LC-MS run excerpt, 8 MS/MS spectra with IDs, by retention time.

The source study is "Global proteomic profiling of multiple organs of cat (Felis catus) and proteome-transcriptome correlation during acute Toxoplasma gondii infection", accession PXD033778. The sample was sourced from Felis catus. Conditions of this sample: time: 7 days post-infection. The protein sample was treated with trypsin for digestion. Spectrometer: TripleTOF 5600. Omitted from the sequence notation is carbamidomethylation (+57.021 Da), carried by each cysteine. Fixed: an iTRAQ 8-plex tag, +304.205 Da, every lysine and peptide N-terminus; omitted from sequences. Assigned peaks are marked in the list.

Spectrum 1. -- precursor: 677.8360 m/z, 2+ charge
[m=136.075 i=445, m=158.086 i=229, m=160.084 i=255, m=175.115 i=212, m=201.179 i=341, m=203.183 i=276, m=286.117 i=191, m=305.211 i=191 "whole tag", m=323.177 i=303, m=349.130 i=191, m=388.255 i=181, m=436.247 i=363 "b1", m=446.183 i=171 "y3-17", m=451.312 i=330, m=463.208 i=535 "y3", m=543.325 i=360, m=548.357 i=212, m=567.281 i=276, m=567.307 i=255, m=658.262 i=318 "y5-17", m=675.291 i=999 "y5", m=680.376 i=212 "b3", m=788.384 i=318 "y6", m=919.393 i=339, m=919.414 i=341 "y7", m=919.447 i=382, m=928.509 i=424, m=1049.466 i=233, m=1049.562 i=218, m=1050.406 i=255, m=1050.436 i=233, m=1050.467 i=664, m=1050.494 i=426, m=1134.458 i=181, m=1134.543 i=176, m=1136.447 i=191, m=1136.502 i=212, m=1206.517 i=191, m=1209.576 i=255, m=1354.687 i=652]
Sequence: MMIPDCQR 90%
Molecular formula: C48[13C]7H95N16[15N]O16S3
Precursor error: +4.8 ppm
Backbone bonds with an ion: 4 of 7
Taxon: Felis catus
Order not shown by the fragments: P4-D5, C6-R8

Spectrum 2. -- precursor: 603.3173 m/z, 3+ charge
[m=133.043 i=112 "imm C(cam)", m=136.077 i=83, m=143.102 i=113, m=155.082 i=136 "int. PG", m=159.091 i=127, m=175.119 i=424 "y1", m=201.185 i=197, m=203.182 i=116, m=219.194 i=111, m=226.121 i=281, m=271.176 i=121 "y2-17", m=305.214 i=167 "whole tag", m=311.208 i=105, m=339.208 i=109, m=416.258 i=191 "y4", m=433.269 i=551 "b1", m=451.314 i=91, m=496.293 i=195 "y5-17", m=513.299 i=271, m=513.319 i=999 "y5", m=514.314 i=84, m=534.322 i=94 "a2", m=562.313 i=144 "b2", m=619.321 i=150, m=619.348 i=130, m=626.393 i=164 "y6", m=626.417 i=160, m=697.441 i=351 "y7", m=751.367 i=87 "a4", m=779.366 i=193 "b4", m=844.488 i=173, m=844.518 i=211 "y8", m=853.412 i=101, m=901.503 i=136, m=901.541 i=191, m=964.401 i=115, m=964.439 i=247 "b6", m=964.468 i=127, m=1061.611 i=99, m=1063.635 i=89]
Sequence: QEGCGQFALPGALR 99%
Molecular formula: C71[13C]7H126N23[15N]O23S
Precursor error: -2.9 ppm
Backbone bonds with an ion: 9 of 13
Taxon: Felis catus
Order not shown by the fragments: G3-C4, G5-Q6, G11-L13

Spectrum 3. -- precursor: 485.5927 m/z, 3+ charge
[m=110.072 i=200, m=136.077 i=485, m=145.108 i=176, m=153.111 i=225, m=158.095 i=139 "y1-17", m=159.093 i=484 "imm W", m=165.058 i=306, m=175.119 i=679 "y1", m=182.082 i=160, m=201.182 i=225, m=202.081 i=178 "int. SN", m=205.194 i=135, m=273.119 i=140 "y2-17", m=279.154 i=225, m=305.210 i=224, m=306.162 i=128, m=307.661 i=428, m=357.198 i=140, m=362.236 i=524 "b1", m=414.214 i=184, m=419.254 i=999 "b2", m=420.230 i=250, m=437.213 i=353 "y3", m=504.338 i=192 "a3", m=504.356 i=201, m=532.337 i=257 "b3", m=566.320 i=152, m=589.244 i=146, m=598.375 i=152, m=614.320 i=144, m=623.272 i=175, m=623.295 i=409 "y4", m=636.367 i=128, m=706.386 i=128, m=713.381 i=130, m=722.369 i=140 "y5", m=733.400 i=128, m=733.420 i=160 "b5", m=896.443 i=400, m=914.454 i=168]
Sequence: GGISNVWFDR 99%
Molecular formula: C59[13C]7H99N18[15N]O18
Precursor error: -4.0 ppm
Backbone bonds with an ion: 7 of 9
Taxon: Felis catus
Order not shown by the fragments: S4-N5, F8-D9

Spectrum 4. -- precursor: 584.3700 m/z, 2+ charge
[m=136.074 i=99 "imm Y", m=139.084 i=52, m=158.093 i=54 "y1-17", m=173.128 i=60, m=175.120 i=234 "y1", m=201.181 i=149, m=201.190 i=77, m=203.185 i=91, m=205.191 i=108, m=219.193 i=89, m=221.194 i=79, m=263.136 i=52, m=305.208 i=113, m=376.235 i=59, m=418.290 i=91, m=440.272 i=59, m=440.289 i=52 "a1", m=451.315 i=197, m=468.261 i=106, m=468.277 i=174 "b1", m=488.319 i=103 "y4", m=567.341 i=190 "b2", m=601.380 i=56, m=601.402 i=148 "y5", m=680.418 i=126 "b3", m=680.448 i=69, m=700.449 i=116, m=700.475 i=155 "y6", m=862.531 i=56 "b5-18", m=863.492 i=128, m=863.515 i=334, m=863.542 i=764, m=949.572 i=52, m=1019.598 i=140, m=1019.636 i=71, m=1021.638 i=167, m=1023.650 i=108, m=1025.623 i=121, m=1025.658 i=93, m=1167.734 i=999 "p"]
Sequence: YVLLSIR 98%
Molecular formula: C48[13C]7H94N13[15N]O13
Precursor error: -6.5 ppm
Backbone bonds with an ion: 4 of 6
Taxon: Felis catus
Order not shown by the fragments: L4-I6

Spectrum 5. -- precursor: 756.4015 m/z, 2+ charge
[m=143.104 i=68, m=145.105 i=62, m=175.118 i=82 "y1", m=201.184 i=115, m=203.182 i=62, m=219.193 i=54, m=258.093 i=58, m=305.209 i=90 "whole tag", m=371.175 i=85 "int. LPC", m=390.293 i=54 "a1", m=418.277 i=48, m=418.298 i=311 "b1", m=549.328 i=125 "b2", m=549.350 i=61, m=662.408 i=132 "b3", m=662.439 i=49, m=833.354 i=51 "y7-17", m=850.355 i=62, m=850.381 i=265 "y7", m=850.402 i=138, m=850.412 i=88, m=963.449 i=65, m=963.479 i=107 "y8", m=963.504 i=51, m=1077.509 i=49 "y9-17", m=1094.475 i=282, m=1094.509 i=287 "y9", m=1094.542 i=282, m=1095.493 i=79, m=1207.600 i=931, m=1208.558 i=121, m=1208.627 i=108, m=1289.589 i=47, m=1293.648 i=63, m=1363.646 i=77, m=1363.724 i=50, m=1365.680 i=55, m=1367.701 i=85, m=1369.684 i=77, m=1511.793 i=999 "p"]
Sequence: LMLPCLMSSR 90%
Molecular formula: C57[13C]7H114N17[15N]O17S3
Precursor error: -6.1 ppm
Backbone bonds with an ion: 4 of 9
Taxon: Felis catus
Order not shown by the fragments: P4-S9

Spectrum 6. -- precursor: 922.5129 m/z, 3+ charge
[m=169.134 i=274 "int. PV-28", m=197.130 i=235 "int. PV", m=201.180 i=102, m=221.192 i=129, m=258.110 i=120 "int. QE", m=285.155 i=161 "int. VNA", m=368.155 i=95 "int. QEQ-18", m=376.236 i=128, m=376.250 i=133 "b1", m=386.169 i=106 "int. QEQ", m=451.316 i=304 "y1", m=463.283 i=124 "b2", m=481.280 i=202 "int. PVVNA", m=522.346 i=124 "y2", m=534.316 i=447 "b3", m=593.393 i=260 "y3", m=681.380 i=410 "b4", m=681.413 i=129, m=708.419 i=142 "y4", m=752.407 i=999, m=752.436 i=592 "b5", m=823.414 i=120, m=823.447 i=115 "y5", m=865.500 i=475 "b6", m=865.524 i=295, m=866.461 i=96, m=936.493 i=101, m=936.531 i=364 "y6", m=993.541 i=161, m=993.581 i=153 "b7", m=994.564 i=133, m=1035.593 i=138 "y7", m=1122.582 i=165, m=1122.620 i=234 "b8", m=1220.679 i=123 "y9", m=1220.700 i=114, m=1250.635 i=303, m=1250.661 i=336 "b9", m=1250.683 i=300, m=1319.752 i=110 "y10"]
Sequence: ASAFALQEQPVVNAVIDDAAK 99%
Molecular formula: C109[13C]14H201N31[15N]2O38
Precursor error: -1.9 ppm
Backbone bonds with an ion: 18 of 20
Taxon: Felis catus
Order not shown by the fragments: P10-V11, N13-A14

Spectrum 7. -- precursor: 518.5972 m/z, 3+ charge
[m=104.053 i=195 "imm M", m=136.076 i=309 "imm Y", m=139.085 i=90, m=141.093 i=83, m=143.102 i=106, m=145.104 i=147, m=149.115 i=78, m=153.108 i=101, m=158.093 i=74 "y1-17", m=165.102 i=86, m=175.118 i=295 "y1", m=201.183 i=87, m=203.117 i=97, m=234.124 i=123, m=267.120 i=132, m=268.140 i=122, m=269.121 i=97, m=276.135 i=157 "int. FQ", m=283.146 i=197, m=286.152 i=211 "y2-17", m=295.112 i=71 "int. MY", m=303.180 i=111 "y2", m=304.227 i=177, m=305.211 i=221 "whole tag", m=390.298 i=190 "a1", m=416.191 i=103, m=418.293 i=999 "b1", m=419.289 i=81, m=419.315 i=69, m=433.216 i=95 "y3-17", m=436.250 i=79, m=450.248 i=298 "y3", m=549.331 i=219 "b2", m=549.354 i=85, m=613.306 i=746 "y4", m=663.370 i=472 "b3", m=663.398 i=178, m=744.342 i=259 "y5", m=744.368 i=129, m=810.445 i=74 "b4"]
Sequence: LMNFMYFQR 99%
Molecular formula: C65[13C]7H108N17[15N]O16S2
Precursor error: -9.0 ppm
Backbone bonds with an ion: 8 of 8
Taxon: Felis catus
Order not shown by the fragments: none

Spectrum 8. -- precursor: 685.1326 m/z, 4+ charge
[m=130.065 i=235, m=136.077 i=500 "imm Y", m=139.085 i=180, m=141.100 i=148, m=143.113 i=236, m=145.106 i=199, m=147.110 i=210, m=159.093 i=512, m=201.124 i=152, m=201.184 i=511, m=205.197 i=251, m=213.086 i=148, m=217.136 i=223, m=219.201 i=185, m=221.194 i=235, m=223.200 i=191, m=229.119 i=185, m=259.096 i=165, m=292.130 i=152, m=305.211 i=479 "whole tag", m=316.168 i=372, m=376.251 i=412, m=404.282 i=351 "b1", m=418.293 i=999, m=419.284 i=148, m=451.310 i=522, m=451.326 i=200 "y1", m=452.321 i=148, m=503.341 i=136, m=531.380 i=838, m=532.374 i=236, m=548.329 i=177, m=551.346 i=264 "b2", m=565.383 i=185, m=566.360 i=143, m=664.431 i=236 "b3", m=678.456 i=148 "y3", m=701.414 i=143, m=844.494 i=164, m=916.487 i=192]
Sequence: VFLIYEGYEGLVEGGENIK 90%
Molecular formula: C113[13C]14H197N27[15N]2O37
Precursor error: +6.5 ppm
Backbone bonds with an ion: 5 of 18
Taxon: Felis catus
Order not shown by the fragments: I4-E16, N17-I18